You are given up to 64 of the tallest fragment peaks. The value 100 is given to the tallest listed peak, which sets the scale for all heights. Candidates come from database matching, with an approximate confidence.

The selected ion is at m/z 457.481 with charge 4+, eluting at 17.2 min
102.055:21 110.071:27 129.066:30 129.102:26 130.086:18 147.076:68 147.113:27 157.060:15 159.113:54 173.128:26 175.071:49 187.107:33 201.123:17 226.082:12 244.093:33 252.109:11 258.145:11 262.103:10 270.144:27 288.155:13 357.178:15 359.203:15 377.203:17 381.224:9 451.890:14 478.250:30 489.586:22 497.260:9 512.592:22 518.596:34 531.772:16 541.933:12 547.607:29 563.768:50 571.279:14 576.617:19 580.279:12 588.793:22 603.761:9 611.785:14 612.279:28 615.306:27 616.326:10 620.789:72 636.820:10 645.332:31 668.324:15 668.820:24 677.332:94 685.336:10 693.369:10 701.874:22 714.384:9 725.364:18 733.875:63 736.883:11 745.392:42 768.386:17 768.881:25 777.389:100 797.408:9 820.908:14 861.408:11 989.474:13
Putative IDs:
  VSSSLINHQM(ox)VHTTEK	99%
Modifications: oxidation on M10
Theoretical neutral mass: 1825.8992 Da
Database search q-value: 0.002
Assignments:
- y13^2+, 777.39
- y11^2+, 677.33
- y10^2+, 620.79
- int(SS-CO), 147.08
- y12^2+, 733.88
- a2, 159.11
- y9^2+, 563.77
- int(SS), 175.07
- y13-CH4SO^2+, 745.39
- y13^3+, 518.60
- int(SSS-H2O), 244.09
- b2, 187.11
- y11-CH4SO^2+, 645.33
- y4, 478.25
- y14^3+, 547.61
- y10-NH3^2+, 612.28
- H immonium, 110.07
- y5, 615.31
- int(SSL-H2O), 270.14
- y1, 147.11
- y1-H2O, 129.10
- int(SL-CO), 173.13
- y13-NH3^2+, 768.88
- y11-NH3^2+, 668.82
- y12-CH4SO^2+, 701.87
- y12^3+, 489.59
- y10-CH4SO^2+, 588.79
- E immonium, 102.06
- y15^3+, 576.62
- y12-NH3^2+, 725.36
- y1-NH3, 130.09
- y3, 377.20
- y13-H2O^2+, 768.39
- int(SL), 201.12
- y9-CH4SO^2+, 531.77
- y11-H2O^2+, 668.32
- int(SS-H2O), 157.06
- y10-H2O^2+, 611.79
- y14^2+, 820.91
- y11^3+, 451.89
- y8, 989.47
- int(SSL), 288.16
- int(NH), 252.11
- y2-H2O, 258.15
- y7, 861.41
- int(SSS), 262.10
- y6, 714.38
- y7-CH4SO, 797.41

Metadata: Sample details: run type: standard; material: synthetic tryptic peptide pool. Run on Orbitrap Fusion ETD, fragmented with HCD. Source: synthetic peptides.